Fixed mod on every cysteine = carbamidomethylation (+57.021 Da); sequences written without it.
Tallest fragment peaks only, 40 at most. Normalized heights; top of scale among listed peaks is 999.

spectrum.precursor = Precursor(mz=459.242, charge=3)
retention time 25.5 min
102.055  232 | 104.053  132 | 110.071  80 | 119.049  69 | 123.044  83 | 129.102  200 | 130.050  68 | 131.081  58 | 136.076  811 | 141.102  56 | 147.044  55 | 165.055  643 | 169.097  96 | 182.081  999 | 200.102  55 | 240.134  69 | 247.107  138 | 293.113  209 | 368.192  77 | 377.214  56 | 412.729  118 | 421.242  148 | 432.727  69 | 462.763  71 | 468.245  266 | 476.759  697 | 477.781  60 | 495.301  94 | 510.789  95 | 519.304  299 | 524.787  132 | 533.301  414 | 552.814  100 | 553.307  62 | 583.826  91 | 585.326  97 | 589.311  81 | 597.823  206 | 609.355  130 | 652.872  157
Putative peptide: YRKHPAAQLEY (confidence 99%)
Modifications: none
Molecular formula: C63H94N18O17
Explained intensity: 63%
Backbone bonds with an ion: 6 of 10
Protein: Malonate--CoA ligase ACSF3, mitochondrial (ACSF3, Q4G176)
Organism: Homo sapiens
Stretches of unproven order: Y1-H4, P5-A6
Peak annotations: 182.081: y1, 585.326: b4, 377.214: b6^2, 412.729: b7^2, 476.759: b8^2, 533.301: b9^2, 597.823: b10^2, 293.113: y2-18, 468.245: b8-17^2, 524.787: b9-17^2, 589.311: b10-17^2, 141.102: int(PA-28), 169.097: int(PA), 200.102: int(AQ), 240.134: int(PAA), 368.192: int(PAAQ), 102.055: E immonium, 110.071: H immonium, 136.076: Y immonium

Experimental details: The sample comes from Homo sapiens. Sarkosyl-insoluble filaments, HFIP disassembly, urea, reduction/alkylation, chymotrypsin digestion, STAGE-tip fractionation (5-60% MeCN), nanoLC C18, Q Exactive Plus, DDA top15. The sample: material: prefrontal cortex, sarkosyl-insoluble filament extract; clinical group: FTLD-TDP type C; extract: sarkosyl-insoluble, chymotrypsin digest; fraction: 4. The digestion used chymotrypsin. MS instrument: Q Exactive Plus | fragmentation: HCD.